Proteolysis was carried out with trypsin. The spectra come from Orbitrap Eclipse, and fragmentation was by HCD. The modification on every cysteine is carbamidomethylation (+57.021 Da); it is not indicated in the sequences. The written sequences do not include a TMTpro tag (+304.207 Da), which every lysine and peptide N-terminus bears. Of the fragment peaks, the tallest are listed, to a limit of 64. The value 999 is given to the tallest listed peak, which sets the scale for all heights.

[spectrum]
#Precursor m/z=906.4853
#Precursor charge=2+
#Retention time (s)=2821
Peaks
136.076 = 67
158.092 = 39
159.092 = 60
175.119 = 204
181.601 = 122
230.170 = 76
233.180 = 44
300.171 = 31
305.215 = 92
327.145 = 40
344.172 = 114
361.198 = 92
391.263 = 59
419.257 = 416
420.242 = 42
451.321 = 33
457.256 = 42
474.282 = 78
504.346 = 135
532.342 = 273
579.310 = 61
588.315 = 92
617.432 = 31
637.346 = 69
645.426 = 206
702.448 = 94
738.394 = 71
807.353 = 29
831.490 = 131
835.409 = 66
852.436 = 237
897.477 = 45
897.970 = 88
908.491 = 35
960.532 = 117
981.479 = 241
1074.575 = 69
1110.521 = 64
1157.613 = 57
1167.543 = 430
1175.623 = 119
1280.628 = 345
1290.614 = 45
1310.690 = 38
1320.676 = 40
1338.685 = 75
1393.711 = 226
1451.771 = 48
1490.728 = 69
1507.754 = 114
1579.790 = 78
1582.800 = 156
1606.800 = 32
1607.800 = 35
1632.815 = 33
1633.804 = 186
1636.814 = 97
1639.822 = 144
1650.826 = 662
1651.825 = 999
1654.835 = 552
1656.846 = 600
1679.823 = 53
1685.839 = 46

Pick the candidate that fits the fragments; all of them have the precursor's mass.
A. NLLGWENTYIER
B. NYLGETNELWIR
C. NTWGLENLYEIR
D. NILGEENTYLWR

Answer: D
Matched b and y ion counts: 9 for A, 5 for B, 3 for C and 21 for D.

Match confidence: 99%
Fragment ions: y(9) (1167.54), b(1) (419.26), y(10) (1280.63), b(2) (532.34), y(7) (981.48), y(6) (852.44), y(11) (1393.71), b(3) (645.43), y(1) (175.12), a(2) (504.35), b(5) (831.49), b(8) (1175.62), b(6) (960.53), y(2)-NH3 (344.17), b(4) (702.45), tag ion (305.22), y(2) (361.20), precursor-NH3^2 (897.97), y(3) (474.28), b(9) (1338.69), y(5) (738.39), y(4) (637.35), b(7) (1074.58), immonium Y (136.08), y(6)-NH3 (835.41), y(8) (1110.52), immonium W (159.09), a(1) (391.26), b(8)-H2O (1157.61), b(10) (1451.77), precursor-H2O^2 (897.48), y(3)-NH3 (457.26), b(9)-H2O (1320.68), y(1)-NH3 (158.09), a(9) (1310.69), a(3) (617.43), int(LW) (300.17)